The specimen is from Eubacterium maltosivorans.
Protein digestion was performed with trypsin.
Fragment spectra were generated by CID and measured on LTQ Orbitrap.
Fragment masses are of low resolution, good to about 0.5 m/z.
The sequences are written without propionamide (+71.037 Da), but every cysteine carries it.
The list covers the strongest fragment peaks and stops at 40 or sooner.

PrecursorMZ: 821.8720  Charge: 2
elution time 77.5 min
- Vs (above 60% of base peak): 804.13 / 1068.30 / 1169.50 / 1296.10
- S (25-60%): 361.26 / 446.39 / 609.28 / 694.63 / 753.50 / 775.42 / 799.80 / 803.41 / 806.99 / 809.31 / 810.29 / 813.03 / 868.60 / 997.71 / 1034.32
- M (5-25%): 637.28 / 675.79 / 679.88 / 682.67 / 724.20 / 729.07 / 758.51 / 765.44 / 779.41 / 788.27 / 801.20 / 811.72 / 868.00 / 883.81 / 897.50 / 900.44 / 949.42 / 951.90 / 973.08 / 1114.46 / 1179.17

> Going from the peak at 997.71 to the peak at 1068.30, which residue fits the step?
Delta = 70.59; match: alanine (A) (residue mass 71.04).

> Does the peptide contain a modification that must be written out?
The answer is no.

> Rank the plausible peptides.
CGEITAEMQYVAEK, 99%

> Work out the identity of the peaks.
| m/z | ion |
|---|---|
| 361.26 | b3 |
| 446.39 | y4 |
| 609.28 | y5 |
| 775.42 | b7 |
| 813.03 | p-H2O²⁺ |
| 868.60 | y7 |
| 997.71 | y8 |
| 1034.32 | b9 |
| 1068.30 | y9 |
| 1169.50 | y10 |

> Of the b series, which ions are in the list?
b3, b7 and b9.

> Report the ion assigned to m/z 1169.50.
The ion y10 accounts for m/z 1169.50: the last 10 residues (TAEMQYVAEK), charge 1+.